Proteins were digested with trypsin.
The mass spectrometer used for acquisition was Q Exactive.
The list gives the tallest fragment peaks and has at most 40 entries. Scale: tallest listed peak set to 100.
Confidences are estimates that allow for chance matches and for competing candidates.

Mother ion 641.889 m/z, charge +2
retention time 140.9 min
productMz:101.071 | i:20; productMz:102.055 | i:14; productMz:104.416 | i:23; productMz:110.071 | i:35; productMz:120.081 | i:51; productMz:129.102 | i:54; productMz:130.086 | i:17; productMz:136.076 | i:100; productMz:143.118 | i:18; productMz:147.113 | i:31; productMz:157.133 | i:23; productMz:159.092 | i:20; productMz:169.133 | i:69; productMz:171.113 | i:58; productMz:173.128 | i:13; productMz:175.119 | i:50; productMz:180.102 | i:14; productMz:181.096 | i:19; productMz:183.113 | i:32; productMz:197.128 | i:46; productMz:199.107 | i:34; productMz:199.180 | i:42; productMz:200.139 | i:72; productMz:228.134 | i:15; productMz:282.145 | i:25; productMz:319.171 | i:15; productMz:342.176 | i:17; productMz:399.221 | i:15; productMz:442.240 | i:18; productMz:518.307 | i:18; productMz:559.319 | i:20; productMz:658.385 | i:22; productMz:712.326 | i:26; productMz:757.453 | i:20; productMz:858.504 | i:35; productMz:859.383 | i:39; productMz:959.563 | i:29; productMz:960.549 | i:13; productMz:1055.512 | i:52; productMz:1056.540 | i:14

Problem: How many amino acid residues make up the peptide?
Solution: Number of residues: 12.

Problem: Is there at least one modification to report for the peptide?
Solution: The answer is no.

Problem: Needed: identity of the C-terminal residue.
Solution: Lysine, written K.

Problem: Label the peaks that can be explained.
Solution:
m/z 147.113: y1
m/z 559.319: y5
m/z 658.385: y6
m/z 757.453: y7
m/z 858.504: y8
m/z 959.563: y9
m/z 129.102: y1-H2O
m/z 130.086: y1-NH3
m/z 200.139: y2-H2O
m/z 199.180: a2
m/z 101.071: imm(Q)

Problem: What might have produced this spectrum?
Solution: LLPTTVVNQVAK [99%]